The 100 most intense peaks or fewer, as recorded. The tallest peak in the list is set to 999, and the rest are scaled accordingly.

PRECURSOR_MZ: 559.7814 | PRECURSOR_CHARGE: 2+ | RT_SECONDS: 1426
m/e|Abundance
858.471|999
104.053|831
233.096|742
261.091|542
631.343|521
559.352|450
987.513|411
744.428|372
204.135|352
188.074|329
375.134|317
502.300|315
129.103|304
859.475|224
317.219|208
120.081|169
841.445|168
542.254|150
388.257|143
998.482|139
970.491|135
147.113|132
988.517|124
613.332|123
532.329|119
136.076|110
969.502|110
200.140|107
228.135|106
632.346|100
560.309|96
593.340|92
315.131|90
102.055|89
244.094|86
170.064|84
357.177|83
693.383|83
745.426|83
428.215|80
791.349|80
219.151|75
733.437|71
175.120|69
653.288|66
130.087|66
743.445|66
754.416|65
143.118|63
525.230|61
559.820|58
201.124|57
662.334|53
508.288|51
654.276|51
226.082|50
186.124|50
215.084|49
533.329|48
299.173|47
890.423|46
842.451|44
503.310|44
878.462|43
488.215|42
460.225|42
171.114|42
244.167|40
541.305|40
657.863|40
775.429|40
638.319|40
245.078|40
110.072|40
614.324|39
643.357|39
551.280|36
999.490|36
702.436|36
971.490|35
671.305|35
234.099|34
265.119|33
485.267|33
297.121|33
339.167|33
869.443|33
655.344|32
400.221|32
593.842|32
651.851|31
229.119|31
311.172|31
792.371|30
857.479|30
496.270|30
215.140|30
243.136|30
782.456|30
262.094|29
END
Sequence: MENLENALGK
Estimated probability: 99%
Mods: none; Theoretical neutral mass: 1117.5438 Da; Backbone bonds with an ion: 9 of 9; Protein match: CBS domain-containing protein (MMP0101, Q6M117); Species: Methanococcus maripaludis; Observed mass: 1117.548 Da
Peak annotations: imm(E) = 102.055, imm(M) = 104.053, y1-H2O = 129.103, y1-NH3 = 130.087, internal LG-CO = 143.118, y1 = 147.113, internal LG = 171.114, y2-H2O = 186.124, internal NL-CO = 200.140, y2 = 204.135, internal LE-CO = 215.140, internal EN-H2O = 226.082, internal NL = 228.135, a2 = 233.096, a2 isotope = 234.099, internal LE = 243.136, internal EN = 244.094, b2 = 261.091, b2 isotope = 262.094, internal ENA-H2O = 297.121, internal NAL = 299.173, internal ENA = 315.131, y3 = 317.219, internal ENL-H2O = 339.167, internal ENL = 357.177, b3 = 375.134, y4 = 388.257, internal LENA = 428.215, a4 = 460.225, b4 = 488.215, y5 = 502.300, y6-H2O = 613.332, y6 = 631.343, y6 isotope = 632.346, y7 = 744.428, y7 isotope = 745.426, y8-NH3 = 841.445, y8-NH3 isotope = 842.451, y8 = 858.471, y8 isotope = 859.475, y9-H2O = 969.502, y9-NH3 = 970.491, y9-NH3 isotope = 971.490, y9 = 987.513, y9 isotope = 988.517

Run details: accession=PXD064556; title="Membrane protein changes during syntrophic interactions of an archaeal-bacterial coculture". Species in the dataset: Nitratidesulfovibrio vulgaris str. Hildenborough and Methanococcus maripaludis S2. Protease for the digest: trypsin. Spectra from Orbitrap Exploris 480, fragmentation method HCD.